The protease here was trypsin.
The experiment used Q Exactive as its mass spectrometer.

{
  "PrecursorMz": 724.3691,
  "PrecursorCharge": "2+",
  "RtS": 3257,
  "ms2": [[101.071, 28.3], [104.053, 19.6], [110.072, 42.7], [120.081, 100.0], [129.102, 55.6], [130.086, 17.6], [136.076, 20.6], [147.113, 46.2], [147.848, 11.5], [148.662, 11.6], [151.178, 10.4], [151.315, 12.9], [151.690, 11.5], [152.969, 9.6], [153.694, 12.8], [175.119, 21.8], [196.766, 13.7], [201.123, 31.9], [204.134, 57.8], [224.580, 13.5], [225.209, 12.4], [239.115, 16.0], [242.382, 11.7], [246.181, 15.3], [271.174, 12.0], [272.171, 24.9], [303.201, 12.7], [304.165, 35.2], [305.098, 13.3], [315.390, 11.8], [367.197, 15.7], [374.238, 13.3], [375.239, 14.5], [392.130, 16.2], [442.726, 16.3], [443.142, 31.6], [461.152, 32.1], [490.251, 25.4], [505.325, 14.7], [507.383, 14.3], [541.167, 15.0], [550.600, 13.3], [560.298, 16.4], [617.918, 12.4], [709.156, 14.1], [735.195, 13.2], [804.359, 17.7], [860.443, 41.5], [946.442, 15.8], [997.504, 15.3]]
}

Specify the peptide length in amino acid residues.
The peptide is 14 residues long.

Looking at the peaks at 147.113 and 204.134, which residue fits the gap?
The residue matching the gap of 57.021 is glycine (G), residue mass 57.021.

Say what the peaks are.
120.081 imm(F)
204.134 y2
129.102 a2
147.113 y1
110.072 imm(H)
860.443 y9
304.165 b3
101.071 imm(Q)
490.251 y10-H2O 2+
804.359 b7
130.086 y1-NH3
239.115 int HT
946.442 b9
997.504 y10
374.238 y4
303.201 y3

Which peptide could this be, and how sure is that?
GVFFHTDAAQAVGK
Confidence in the match: 0.99

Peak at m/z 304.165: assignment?
That peak, m/z 304.165, is b3: the first 3 residues (GVF), charge 1+.

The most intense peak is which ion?
The ion observed at m/z 120.081 is imm(F). It represents the immonium ion of phenylalanine.

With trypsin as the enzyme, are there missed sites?
It has none.